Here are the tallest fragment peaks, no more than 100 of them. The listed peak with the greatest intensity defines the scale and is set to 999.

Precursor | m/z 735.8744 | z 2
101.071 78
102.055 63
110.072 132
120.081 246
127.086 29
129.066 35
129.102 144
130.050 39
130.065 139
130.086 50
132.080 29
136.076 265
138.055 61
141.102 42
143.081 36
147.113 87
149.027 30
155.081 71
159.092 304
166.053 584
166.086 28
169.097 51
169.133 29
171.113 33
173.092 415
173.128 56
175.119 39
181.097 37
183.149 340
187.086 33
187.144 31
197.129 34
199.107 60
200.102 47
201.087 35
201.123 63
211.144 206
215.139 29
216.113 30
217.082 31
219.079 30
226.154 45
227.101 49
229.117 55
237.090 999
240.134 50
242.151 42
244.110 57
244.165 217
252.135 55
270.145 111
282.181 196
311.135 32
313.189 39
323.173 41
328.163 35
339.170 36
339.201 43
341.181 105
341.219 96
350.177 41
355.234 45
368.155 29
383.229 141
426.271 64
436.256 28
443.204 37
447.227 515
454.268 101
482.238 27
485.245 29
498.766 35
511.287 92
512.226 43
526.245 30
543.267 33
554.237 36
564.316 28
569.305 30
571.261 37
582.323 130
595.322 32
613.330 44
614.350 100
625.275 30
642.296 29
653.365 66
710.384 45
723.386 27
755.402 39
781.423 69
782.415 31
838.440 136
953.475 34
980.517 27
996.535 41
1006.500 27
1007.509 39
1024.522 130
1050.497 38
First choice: APTAIQAQGWPIAM[Oxidation] (0.99)
Molecular formula: C66H103N17O19S
Calculated monoisotopic mass: 1469.7337 Da
Mass error: +0.4 ppm
Explained intensity: 63%
Backbone bonds with an ion: 12 of 13
Cleavage: one end was not made by the enzyme
Assignments: 101.071: Q immonium, 102.055: y1-CH4SO, 141.102: a2, 159.092: W immonium, 166.053: y1, 169.097: b2, 171.113: PT-CO internal, 173.092: y2-CH4SO, 181.097: PT-H2O internal, 183.149: PI-CO internal, 199.107: PT internal, 200.102: QA internal, 211.144: PI internal, 216.113: GW-CO internal, 219.079: y2-H2O, 237.090: y2, 242.151: a3, 244.110: GW internal, 252.135: b3-H2O, 270.145: b3, 282.181: PIA internal, 313.189: a4, 323.173: b4-H2O, 328.163: QAQ internal, 341.181: b4, 350.177: y3, 383.229: y4-CH4SO, 426.271: a5, 436.256: b5-H2O, 443.204: AQGW internal, 447.227: y4, 454.268: b5, 511.287: PTAIQ internal, 564.316: b6-H2O, 569.305: y5-CH4SO, 582.323: b6, 653.365: b7, 781.423: b8, 838.440: b9, 1006.500: b10-H2O, 1024.522: b10

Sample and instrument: Species of origin: Drosophila melanogaster. Protease for the digest: trypsin. Precursors were fragmented using HCD; instrument: Q Exactive.